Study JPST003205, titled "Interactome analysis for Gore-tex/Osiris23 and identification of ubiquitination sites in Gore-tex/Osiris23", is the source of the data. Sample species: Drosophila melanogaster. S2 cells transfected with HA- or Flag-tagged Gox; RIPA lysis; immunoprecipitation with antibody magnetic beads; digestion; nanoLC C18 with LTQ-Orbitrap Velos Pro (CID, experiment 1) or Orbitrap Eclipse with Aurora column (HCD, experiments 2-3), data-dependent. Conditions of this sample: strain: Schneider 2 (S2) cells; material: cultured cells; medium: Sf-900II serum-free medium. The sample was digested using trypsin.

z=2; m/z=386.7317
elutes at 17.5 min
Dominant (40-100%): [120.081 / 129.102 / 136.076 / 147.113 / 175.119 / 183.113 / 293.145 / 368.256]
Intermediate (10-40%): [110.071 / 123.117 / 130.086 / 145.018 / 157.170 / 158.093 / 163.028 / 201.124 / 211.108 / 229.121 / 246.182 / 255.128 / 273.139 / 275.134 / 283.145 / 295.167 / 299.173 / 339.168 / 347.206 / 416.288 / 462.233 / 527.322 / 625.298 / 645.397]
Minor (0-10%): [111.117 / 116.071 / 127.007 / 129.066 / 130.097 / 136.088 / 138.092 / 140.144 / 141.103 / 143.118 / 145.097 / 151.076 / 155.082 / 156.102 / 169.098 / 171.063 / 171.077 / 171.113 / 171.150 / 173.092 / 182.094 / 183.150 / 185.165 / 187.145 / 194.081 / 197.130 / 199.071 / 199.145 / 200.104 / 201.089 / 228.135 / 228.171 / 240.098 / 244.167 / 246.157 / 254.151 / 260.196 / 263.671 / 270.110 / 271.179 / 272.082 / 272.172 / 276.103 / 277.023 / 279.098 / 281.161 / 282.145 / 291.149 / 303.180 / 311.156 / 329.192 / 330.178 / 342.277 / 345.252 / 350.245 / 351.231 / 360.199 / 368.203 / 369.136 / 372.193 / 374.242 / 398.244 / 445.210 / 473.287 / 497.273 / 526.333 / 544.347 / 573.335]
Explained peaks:
  147.113 y1 +K
  246.182 y2 +V
  345.252 y3 +V
  416.288 y4 +A
  544.347 y5 +Q
  229.121 b2 +VE
  129.102 y1-H2O
  130.086 y1-NH3
  228.171 y2-H2O
  527.322 y5-NH3
  211.108 b2-H2O
  339.168 b3-H2O
  201.124 a2
Call: VEQAVVK (confidence 95%)
Modified residues: none
Precursor error: -0.3 ppm
Cleavages seen: 5 of 6
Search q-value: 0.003
Residues the ladder does not order: V1-E2